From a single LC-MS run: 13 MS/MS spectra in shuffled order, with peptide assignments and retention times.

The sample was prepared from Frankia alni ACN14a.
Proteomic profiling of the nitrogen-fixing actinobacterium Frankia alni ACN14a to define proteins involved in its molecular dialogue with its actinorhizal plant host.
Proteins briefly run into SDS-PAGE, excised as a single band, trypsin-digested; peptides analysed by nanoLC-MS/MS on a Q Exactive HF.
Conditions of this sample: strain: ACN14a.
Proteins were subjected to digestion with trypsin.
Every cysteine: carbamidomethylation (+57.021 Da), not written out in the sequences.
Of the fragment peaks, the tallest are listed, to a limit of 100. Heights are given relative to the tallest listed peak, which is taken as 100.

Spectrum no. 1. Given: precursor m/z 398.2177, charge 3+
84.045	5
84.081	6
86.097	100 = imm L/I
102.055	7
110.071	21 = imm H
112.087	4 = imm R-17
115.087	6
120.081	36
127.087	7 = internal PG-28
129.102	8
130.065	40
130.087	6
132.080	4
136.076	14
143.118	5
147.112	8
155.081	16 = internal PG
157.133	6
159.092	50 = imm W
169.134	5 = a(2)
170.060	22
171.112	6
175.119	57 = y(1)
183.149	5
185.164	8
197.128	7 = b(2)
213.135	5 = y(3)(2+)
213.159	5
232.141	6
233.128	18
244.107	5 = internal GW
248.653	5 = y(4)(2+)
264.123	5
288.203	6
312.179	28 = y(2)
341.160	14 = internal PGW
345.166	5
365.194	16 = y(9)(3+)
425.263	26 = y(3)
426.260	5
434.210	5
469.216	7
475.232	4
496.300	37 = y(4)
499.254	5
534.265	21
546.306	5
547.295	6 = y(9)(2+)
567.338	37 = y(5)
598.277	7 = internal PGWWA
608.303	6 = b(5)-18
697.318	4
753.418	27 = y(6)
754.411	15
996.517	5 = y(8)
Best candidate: VPGWWAAIHR
Confidence: secure, 99%
RT: 45.3 min

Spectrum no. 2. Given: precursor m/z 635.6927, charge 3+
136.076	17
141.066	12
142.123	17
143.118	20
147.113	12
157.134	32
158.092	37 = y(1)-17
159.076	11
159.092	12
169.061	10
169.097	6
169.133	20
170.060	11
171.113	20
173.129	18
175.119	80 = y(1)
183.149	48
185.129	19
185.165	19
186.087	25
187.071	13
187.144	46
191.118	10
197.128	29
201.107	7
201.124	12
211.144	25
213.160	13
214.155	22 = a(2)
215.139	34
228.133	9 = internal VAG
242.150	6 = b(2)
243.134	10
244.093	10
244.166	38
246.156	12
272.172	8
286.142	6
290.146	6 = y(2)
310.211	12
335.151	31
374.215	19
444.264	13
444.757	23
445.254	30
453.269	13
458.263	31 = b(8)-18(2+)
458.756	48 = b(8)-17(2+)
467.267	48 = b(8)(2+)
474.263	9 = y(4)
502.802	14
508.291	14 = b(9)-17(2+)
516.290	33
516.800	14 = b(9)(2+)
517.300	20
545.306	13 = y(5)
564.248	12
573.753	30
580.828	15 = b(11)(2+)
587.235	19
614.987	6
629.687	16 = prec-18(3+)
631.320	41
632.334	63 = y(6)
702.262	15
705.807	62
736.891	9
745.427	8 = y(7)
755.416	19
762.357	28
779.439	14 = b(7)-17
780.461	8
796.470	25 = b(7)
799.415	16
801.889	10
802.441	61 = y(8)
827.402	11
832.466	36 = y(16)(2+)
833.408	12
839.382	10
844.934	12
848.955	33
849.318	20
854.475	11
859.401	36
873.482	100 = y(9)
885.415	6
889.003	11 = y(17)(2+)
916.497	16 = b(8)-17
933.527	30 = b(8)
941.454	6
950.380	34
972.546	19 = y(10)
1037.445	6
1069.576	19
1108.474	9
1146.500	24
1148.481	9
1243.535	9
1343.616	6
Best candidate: QLGVRLEHVAGISALADR
Confidence: secure, 99%
Looks chimeric with: NADADRLANEAMDAAAAGR, 3+, precursor 634.96. Ions: b(2) 186.087, y(4) 374.215, y(5) 445.254, y(6) 516.290, y(7) 631.320, y(8) 762.357, b(8) 827.402
RT: 42.6 min

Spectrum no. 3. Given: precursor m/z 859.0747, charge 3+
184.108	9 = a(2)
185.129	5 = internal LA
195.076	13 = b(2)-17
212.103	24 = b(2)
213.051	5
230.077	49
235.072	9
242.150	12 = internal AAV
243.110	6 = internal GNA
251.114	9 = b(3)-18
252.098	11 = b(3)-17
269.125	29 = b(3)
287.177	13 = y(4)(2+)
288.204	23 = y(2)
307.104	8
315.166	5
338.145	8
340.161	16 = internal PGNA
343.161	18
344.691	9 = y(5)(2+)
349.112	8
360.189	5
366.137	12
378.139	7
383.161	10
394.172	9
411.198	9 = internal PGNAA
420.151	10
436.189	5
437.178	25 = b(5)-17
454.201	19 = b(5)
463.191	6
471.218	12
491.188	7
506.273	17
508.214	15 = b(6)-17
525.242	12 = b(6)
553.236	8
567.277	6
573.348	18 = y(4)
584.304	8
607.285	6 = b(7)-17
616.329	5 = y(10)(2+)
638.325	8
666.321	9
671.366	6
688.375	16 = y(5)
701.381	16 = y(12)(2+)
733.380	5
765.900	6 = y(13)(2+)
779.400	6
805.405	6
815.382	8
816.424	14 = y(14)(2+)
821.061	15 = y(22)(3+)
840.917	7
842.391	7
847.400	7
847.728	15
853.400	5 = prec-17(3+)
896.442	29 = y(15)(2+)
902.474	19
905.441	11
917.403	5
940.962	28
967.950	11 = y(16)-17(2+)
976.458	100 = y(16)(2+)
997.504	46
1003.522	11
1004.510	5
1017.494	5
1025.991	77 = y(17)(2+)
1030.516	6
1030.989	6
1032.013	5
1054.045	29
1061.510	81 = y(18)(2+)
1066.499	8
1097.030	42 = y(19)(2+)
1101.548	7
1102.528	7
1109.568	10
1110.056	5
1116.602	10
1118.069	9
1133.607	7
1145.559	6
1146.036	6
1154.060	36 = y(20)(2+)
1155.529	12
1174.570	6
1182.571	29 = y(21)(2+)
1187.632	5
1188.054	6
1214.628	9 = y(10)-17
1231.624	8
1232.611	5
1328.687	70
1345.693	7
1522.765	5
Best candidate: NPGNAAVCCTEGILALMDDRELR
Confidence: secure, 99%
Looks chimeric with: DNLQIIAEASGHPDITPALDSFPR, 3+, precursor 859.77. Ions: b(2) 230.077, b(3) 343.161, b(4) 471.218, y(4) 506.273, b(5) 584.304, y(8) 902.474, y(9) 1003.522, y(10) 1116.602, y(12) 1328.687, y(14) 1522.765
RT: 55.7 min

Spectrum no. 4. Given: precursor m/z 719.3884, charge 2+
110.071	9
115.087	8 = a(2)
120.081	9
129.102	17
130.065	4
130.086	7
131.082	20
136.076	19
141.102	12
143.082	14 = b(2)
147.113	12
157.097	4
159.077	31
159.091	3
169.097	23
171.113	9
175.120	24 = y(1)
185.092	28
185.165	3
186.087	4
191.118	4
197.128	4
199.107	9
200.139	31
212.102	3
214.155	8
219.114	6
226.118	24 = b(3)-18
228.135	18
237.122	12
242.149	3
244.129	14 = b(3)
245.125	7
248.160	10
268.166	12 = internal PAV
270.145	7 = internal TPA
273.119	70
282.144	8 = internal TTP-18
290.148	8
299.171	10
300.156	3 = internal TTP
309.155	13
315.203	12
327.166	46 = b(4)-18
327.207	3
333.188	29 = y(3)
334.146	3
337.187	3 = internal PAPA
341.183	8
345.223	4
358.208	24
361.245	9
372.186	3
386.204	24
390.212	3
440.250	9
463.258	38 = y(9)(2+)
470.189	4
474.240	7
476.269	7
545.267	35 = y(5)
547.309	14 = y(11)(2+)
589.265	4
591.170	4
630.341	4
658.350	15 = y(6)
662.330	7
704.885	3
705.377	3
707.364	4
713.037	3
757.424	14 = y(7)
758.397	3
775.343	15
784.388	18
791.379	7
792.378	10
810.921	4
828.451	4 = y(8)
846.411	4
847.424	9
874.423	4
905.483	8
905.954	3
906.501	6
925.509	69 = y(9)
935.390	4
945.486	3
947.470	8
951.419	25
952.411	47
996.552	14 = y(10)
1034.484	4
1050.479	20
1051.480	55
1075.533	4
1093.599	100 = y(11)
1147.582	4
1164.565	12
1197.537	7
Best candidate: AATTPAPAVIPDGTR
Confidence: secure, 99%
Looks chimeric with: SANIVCEDADLTK, 2+, precursor 718.34. Ions: y(1) 147.113, b(2) 159.077, y(2) 248.160, b(3) 273.119, y(3) 361.245, b(4) 386.204, y(4) 476.269, y(7) 791.379, y(9) 1050.479
RT: 34.5 min

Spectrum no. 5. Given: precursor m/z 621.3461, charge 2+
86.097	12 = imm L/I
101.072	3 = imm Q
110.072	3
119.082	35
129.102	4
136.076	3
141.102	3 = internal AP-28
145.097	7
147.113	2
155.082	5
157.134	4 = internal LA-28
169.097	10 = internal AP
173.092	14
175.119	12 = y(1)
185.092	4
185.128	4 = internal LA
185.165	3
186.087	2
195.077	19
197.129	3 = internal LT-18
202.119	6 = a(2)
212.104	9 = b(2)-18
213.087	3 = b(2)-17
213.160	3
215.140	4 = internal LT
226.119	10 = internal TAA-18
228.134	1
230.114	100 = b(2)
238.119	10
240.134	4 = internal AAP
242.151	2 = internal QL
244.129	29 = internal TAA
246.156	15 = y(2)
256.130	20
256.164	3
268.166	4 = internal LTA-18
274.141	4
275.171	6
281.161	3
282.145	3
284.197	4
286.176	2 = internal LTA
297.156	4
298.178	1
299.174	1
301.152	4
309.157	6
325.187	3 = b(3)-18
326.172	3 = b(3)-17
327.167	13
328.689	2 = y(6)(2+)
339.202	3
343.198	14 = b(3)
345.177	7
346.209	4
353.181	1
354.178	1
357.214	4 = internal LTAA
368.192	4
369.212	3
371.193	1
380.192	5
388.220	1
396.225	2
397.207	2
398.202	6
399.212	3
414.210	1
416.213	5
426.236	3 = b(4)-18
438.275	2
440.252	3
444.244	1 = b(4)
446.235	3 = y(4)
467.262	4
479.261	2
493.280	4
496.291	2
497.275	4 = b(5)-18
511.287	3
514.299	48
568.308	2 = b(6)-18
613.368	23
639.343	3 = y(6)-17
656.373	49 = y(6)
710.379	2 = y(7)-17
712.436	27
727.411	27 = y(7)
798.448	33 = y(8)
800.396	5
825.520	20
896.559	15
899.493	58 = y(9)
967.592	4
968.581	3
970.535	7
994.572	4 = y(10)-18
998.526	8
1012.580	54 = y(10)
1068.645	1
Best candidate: TQLTAAPLAEAR
Confidence: secure, 99%
Looks chimeric with: ATTAALVVPAAGAK, 2+, precursor 620.87. Ions: y(1) 147.113, b(2) 173.092, b(3) 274.141, y(3) 275.171, b(4) 345.177, y(4) 346.209, b(5) 416.213, y(6) 514.299, y(7) 613.368, y(8) 712.436, y(9) 825.520, y(10) 896.559, y(11) 967.592, y(12) 1068.645
RT: 35.0 min

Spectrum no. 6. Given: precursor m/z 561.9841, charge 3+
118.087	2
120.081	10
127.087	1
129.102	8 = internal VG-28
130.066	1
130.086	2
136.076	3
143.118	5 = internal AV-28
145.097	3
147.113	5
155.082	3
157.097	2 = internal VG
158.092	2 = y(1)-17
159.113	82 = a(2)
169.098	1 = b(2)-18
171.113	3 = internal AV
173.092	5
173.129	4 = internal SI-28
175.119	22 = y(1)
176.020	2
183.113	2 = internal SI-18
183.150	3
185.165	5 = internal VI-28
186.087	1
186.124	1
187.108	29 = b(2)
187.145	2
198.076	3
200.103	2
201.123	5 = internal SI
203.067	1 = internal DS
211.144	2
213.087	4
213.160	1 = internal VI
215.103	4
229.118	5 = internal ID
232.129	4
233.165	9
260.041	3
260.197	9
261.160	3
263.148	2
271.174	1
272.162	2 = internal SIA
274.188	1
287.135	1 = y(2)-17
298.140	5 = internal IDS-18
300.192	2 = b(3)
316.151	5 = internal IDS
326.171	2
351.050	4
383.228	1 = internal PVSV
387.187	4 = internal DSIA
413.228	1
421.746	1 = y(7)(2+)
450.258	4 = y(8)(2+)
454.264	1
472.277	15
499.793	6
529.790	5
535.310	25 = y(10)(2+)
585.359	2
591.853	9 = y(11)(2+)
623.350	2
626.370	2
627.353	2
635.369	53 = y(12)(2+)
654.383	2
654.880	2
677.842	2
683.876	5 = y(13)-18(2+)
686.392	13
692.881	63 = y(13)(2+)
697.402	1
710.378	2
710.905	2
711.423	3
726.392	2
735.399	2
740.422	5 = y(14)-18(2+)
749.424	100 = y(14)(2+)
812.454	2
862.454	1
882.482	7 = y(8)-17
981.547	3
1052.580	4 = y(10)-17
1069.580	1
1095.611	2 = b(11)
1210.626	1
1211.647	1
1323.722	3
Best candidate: SVIDSIAVGRPVSVER
Confidence: secure, 99%
RT: 42.4 min

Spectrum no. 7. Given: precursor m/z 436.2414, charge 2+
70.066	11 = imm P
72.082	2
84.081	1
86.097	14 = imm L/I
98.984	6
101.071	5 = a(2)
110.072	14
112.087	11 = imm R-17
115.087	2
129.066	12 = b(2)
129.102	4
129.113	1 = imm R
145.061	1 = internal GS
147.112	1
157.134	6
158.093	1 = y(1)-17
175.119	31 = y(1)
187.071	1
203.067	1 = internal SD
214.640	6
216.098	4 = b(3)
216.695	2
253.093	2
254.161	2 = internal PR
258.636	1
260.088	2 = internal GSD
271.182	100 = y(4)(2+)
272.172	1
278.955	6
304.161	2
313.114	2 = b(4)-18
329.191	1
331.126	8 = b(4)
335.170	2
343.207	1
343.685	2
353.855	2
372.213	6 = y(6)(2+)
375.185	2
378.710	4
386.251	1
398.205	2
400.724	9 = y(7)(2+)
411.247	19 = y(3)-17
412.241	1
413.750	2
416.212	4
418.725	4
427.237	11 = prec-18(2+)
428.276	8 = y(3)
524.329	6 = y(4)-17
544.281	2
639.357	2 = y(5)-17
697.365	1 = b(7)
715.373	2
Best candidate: AGSDLPRR
Confidence: secure, 99%
RT: 8.8 min

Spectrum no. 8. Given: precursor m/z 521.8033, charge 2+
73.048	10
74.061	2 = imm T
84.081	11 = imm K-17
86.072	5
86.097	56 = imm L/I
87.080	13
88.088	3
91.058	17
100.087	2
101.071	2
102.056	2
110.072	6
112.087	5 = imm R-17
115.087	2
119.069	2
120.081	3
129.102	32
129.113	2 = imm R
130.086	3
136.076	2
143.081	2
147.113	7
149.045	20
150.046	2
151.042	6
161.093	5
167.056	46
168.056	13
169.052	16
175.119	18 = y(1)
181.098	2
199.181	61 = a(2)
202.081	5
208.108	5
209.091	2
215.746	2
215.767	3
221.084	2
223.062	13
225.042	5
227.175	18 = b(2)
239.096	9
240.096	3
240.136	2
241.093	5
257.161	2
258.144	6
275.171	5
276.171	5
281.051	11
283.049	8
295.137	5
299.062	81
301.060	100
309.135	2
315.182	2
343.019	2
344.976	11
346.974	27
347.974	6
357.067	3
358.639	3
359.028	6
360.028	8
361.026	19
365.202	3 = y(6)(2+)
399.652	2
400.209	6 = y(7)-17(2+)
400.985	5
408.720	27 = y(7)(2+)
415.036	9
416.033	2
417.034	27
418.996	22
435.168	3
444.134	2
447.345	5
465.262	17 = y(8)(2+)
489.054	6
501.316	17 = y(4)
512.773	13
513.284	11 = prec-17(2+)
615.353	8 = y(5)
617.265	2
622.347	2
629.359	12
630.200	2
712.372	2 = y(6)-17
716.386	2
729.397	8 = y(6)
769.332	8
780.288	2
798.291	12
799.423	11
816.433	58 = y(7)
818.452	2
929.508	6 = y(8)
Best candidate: LLSNNPTKR
Confidence: secure, 99%
RT: 11.8 min

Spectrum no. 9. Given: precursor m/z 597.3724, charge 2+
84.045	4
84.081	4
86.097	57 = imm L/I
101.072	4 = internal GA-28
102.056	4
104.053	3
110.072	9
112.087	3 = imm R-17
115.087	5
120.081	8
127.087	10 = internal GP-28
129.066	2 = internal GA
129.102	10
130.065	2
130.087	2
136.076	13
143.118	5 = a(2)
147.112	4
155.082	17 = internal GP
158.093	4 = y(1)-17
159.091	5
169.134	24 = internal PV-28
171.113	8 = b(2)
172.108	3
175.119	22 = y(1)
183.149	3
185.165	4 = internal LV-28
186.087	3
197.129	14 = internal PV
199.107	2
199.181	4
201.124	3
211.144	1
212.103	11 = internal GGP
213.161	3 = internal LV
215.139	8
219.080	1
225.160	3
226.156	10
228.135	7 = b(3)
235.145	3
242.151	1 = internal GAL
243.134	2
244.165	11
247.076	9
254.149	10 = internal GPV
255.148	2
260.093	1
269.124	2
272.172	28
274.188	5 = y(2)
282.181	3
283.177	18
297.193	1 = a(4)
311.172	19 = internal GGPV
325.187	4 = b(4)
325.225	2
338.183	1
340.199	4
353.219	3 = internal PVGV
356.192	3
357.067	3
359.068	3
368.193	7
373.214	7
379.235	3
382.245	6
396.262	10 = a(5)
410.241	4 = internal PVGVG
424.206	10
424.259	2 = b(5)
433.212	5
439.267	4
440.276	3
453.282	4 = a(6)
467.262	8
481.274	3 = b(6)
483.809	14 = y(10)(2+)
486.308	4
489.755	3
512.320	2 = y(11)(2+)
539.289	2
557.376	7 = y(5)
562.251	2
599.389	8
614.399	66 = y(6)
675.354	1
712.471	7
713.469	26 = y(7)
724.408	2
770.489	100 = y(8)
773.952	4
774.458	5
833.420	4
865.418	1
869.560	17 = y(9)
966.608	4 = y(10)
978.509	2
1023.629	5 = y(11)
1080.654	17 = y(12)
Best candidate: IGGPVGVGALVVR
Confidence: secure, 99%
Looks chimeric with: EIVHRDDLVLLLPTR, 3+, precursor 597.02. Ions: b(2) 243.134, y(4) 486.308, y(5) 599.389, y(6) 712.471, b(7) 865.418
RT: 48.8 min

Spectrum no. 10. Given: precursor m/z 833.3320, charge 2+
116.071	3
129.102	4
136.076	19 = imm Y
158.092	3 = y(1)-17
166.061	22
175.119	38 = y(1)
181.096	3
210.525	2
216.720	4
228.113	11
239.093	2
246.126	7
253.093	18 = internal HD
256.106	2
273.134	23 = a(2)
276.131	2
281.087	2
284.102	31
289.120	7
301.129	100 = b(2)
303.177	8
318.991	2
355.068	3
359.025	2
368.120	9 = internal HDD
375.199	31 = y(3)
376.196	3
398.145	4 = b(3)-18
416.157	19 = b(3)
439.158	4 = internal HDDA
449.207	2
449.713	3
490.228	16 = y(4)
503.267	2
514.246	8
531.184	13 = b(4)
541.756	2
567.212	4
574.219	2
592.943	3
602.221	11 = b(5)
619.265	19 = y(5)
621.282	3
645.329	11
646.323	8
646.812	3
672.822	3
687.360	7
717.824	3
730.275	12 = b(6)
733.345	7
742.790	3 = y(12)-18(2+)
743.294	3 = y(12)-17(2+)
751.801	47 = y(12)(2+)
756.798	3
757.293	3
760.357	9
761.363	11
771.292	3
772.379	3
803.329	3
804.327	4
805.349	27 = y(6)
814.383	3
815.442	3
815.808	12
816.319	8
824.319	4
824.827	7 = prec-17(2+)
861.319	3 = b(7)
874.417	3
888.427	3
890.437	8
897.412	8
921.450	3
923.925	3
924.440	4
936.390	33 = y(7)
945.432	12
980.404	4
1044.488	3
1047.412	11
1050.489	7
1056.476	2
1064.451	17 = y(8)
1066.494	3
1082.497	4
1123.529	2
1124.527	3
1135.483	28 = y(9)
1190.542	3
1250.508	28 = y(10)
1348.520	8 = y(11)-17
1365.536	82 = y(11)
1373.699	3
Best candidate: YHDDAQMWEDAER
Confidence: secure, 99%
RT: 32.2 min

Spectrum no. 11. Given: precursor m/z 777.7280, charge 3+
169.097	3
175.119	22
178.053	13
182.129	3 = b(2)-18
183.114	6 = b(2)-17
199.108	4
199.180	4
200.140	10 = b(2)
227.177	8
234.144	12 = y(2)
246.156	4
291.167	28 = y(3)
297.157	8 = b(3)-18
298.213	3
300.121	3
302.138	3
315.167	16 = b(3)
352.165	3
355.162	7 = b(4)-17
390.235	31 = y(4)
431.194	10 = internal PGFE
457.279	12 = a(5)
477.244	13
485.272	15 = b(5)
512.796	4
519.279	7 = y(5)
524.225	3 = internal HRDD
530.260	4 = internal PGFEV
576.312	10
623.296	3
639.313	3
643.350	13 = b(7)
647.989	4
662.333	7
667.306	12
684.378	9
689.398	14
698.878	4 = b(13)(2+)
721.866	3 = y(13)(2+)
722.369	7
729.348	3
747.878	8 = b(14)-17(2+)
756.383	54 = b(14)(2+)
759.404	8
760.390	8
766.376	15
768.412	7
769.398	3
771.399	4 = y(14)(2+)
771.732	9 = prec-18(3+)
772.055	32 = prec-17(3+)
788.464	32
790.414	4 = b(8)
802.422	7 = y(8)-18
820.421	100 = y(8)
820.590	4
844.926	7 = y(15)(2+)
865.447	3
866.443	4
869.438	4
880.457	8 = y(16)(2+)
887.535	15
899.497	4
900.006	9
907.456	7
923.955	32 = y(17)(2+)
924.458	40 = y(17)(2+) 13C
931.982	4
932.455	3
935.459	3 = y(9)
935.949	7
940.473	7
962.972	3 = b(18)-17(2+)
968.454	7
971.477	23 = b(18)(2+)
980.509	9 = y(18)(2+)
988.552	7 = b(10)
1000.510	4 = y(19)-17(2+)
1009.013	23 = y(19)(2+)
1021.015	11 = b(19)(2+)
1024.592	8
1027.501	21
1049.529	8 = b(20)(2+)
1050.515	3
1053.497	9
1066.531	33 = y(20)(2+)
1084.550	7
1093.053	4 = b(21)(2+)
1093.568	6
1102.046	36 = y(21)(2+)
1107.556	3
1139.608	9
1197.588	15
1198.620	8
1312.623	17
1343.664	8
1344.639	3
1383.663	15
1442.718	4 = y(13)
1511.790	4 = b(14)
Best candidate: KADGISAFVVHRDDPGFEVGSK
Confidence: secure, 99%
Looks chimeric with: VSDIDHVVLVGGSTR, 2+, precursor 777.42. Ions: y(1) 175.119, b(3) 302.138, y(5) 477.244, y(6) 576.312, b(6) 667.306, y(7) 689.398, b(7) 766.376, y(8) 788.464, b(8) 865.447, y(9) 887.535, y(10) 1024.592
RT: 37.6 min

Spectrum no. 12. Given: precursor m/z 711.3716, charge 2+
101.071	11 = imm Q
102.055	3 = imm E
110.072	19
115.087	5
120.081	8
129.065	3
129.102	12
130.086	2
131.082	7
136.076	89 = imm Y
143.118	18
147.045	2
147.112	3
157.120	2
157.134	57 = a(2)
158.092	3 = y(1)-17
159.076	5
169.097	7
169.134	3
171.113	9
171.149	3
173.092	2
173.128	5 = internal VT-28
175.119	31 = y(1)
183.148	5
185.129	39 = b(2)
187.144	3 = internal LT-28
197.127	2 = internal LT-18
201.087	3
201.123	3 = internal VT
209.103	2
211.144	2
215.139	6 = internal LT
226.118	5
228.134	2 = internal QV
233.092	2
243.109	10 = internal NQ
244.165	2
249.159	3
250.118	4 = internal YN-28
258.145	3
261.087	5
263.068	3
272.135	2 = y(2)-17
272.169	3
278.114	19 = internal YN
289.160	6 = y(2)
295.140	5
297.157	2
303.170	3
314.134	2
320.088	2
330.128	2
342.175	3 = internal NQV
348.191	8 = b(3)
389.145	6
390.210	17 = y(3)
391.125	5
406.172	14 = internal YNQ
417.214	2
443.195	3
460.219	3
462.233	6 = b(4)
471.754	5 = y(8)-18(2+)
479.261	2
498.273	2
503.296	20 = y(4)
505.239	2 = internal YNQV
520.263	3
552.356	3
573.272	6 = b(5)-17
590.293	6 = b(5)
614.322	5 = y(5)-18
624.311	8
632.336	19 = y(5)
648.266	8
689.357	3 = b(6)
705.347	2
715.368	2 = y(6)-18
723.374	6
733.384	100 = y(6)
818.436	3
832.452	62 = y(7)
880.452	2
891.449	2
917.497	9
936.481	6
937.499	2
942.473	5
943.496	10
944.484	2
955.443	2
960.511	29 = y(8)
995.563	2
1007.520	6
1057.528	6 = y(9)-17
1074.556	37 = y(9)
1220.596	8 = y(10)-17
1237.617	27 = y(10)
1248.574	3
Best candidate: AIYNQVTELTNR
Confidence: secure, 99%
RT: 42.1 min

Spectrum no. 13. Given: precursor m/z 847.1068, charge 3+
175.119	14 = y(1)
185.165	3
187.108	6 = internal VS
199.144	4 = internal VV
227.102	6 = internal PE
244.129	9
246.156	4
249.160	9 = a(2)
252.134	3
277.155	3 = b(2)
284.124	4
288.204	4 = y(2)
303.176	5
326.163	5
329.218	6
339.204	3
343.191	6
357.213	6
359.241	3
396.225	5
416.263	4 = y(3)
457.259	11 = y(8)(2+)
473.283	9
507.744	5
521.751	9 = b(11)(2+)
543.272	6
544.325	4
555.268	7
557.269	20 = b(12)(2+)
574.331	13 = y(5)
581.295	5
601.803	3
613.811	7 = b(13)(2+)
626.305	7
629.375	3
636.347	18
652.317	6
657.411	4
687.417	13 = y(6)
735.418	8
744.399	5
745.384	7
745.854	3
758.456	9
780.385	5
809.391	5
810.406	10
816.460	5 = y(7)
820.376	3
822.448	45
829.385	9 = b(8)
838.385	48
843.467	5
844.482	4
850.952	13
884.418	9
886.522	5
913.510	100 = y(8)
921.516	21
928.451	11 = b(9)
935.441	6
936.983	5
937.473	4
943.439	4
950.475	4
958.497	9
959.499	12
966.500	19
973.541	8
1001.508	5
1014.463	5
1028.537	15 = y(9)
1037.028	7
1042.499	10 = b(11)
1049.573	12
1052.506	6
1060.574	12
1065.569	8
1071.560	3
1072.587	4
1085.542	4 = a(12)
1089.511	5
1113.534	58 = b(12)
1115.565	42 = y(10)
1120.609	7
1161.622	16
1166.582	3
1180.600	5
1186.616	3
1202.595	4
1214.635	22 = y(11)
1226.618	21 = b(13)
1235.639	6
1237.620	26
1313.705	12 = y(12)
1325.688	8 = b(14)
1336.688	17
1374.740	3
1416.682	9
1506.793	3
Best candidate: YLGGHSDVVGGAIVVSDPELGTQLR
Confidence: secure, 99%
Looks chimeric with: AKSESFAYPAINVTSSQTLNAALR, 3+, precursor 847.11. Ions: y(3) 359.241, y(7) 758.456, b(8) 884.418, y(9) 973.541, b(10) 1052.506, y(10) 1060.574, y(11) 1161.622, y(13) 1374.740
RT: 51.5 min